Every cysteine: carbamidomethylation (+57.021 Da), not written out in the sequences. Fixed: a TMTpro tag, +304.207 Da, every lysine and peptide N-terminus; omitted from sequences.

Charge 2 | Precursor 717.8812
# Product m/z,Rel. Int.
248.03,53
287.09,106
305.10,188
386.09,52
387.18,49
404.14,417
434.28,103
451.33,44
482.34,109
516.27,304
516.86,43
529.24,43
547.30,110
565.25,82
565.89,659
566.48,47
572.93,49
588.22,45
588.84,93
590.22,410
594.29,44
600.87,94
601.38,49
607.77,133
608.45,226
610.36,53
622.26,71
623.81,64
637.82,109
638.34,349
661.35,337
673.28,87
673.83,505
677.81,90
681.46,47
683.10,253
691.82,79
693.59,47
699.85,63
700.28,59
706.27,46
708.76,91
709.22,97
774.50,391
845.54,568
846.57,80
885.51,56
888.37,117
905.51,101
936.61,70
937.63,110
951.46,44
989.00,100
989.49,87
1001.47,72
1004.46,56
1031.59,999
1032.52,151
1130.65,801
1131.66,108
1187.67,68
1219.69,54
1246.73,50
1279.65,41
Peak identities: 248.03 y(2) +DN; 305.10 y(3) +G; 404.14 y(4) +V; 590.22 y(5) +W; 888.37 y(9); 1001.47 y(10) +I; 434.28 b(1) +E; 547.30 b(2) +I; 845.54 b(6); 1031.59 b(7) +W; 1130.65 b(8) +V; 1187.67 b(9) +G; 287.09 y(3)-18; 386.09 y(4)-18; 529.24 b(2)-18; 661.35 b(4) or y(6); 774.50 b(5) or y(7); 708.76 prec-18^2; 846.57 b(6) iso1; 1032.52 b(7) iso1; 1131.66 b(8) iso1
First choice: EIGGIAWVGDN - 0.99
Chemical formula: C58[13C]7H100N14[15N]2O20 | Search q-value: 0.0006 | Source protein: Monooxygenase (KY5_6676, A0A291QJQ1) | Taxon: Streptomyces formicae | Precursor neutral mass: 1433.748 Da | Residues the ladder does not order: G3-A6, D10-N11

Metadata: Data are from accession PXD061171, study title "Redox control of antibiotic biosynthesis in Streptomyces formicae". Material from Streptomyces formicae was analysed. Conditions of this sample: material: whole-cell biomass; medium: SFM agar; time: 5 days growth. The peptides come from proteins digested with trypsin. The fragmentation method was CID, and the measurements were made on Orbitrap Eclipse. The fragment scans are low resolution (about ±0.5 m/z).